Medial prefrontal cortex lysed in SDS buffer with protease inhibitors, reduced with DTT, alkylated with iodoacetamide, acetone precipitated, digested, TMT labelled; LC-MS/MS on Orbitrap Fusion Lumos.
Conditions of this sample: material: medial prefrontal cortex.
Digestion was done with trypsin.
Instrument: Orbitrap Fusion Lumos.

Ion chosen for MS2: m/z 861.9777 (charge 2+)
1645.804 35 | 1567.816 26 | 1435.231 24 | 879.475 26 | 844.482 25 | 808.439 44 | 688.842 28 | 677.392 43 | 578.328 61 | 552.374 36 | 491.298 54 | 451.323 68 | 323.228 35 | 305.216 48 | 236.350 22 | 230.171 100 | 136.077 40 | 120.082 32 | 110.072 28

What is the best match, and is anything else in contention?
{"(+304.21)-WSVMAYETK(+304.21)": 0.99}

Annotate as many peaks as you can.
451.323 y1; 552.374 y2; 844.482 y4; 491.298 b1; 578.328 b2; 677.392 b3; 808.439 b4; 879.475 b5; 136.077 Y immonium; 305.216 intact tag